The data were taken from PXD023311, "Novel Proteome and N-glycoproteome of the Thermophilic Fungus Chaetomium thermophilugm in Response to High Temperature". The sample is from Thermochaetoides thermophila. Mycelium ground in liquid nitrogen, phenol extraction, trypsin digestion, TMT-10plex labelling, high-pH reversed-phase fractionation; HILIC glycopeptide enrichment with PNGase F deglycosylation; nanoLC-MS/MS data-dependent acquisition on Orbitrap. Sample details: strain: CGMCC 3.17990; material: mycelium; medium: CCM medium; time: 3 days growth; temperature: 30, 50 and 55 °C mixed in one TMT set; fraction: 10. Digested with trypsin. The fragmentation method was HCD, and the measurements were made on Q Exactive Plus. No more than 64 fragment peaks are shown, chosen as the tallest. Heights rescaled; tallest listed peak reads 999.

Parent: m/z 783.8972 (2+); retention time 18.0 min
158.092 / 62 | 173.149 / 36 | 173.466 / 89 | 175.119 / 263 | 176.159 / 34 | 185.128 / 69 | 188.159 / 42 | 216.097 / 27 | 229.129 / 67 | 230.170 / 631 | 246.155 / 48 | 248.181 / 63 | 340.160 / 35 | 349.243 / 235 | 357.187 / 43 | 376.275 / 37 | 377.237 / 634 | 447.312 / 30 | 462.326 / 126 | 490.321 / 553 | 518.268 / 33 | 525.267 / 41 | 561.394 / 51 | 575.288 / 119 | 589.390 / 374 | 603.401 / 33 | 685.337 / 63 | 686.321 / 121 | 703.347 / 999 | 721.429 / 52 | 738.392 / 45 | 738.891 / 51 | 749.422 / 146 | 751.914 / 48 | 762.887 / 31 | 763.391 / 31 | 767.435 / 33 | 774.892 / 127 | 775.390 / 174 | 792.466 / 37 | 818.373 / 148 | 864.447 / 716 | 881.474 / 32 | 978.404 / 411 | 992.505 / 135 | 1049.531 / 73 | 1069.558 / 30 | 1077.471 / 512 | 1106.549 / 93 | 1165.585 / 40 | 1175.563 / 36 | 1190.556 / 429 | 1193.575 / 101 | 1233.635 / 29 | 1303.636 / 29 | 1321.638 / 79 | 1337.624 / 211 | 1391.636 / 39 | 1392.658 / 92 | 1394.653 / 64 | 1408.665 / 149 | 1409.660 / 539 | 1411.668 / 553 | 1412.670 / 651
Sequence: (tmt)-FIVC(cam)DQGGSQAR (firm)
Precursor error: -1.6 ppm
Matched intensity: 71%
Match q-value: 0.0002
Taxon: Chaetomium thermophilum
Annotation:
- y_1+, 175.119
- y_2+, 246.155
- y_5+, 518.268
- y_6+, 575.288
- y_7+, 703.347
- y_8+, 818.373
- y_9+, 978.404
- y_10+, 1077.471
- y_11+, 1190.556
- b_1+, 377.237
- b_2+, 490.321
- b_3+, 589.390
- b_4+, 749.422
- b_5+, 864.447
- b_6+, 992.505
- b_7+, 1049.531
- b_8+, 1106.549
- b_9+, 1193.575
- b_10+, 1321.638
- y_1-NH3+, 158.092
- y_2-NH3+, 229.129
- y_3-NH3+, 357.187
- y_7-H2O+, 685.337
- y_7-NH3+, 686.321
- b_9-H2O+, 1175.563
- b_10-H2O+, 1303.636
- a_1+, 349.243
- a_2+, 462.326
- a_3+, 561.394
- a_4+, 721.429
- a_9+, 1165.585
- p-H2O++, 774.892
- p-NH3++, 775.390
- int SQ, 216.097
- whole tag, 230.170